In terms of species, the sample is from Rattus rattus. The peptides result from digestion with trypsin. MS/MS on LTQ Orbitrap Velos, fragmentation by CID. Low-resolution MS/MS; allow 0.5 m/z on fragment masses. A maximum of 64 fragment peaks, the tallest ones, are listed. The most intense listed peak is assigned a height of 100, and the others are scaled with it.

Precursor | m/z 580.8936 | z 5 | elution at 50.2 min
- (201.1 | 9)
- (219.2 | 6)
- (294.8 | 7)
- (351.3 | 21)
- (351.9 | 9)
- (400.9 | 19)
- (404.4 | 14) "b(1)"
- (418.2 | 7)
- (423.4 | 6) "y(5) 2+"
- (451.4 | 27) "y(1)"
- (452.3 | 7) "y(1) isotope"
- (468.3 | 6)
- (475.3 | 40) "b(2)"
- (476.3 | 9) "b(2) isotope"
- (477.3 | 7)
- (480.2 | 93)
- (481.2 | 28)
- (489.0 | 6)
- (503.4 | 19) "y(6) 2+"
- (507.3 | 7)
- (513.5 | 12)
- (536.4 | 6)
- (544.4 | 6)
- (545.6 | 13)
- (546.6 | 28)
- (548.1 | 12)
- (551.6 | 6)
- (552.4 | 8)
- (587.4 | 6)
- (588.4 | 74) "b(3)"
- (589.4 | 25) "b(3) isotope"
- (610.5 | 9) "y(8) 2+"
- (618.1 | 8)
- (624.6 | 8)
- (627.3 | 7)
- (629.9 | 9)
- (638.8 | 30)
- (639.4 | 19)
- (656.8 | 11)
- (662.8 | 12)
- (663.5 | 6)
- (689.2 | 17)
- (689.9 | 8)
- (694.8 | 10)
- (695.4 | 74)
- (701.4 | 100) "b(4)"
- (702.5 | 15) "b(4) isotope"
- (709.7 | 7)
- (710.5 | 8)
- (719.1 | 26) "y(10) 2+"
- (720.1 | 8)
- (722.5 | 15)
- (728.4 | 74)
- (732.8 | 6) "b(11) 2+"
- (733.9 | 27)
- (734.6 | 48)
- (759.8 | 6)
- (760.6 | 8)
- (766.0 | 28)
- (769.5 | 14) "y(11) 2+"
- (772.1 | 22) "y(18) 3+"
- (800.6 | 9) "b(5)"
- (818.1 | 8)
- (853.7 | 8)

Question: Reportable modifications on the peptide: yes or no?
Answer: Yes, an iTRAQ 8-plex tag on the N-terminus, oxidation on M8, carbamidomethylation on C12, carbamidomethylation on C16 and an iTRAQ 8-plex tag on K21.

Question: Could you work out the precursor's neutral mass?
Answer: M = (m/z − 1.00728) × 5 = 2899.432 Da.

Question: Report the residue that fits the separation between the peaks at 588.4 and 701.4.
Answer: Peak-to-peak difference 113.0; matches leucine or isoleucine (L/I), residue mass 113.1.

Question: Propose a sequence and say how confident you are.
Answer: [+304.2054]-VAILVDDM[+15.9949]ADTC[+57.0215]GTIC[+57.0215]HAADK[+304.2054] 0.99

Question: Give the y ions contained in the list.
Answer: y1, y5, y6, y8, y10, y11 and y18.